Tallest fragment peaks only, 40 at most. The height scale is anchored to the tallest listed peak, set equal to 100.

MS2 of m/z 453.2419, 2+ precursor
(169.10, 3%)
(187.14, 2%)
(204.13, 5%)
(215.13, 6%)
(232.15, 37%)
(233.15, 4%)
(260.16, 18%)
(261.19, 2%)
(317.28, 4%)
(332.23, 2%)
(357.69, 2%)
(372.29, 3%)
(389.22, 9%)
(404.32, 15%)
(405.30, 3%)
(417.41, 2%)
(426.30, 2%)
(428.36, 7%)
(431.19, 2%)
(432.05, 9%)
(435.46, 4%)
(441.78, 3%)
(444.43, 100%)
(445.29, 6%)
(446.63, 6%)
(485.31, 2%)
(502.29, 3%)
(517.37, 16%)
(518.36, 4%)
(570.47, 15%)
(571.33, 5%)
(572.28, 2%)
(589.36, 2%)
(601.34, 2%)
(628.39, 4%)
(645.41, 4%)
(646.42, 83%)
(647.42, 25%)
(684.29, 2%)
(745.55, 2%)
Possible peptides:
  C(cam)VELSIGK (99%)
Calculated monoisotopic mass: 904.4688 Da; Precursor mass error: +0.5 ppm; Intensity explained: 78%; Cleavages seen: 6 of 7; Stretches of unproven order: G7-K8
Ion assignments: {"y2-NH3": 187.14, "y2": 204.13, "a2": 232.15, "b2": 260.16, "y3": 317.28, "b3": 389.22, "y4": 404.32, "y4 M+1": 405.30, "parent-H2O²⁺": 444.43, "b4": 502.29, "y5": 517.37, "y5 M+1": 518.36, "b5": 589.36, "y6-H2O": 628.39, "y6": 646.42, "y6 M+1": 647.42, "b6-H2O": 684.29, "y7": 745.55}

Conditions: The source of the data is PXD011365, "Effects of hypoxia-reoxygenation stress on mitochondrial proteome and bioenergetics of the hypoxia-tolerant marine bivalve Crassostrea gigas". The specimen is from Magallana gigas. Conditions of this sample: material: gill mitochondria; extract: phosphoprotein-enriched mitochondrial proteins. The proteins had been digested by trypsin. Fragment tolerance: 0.5 m/z.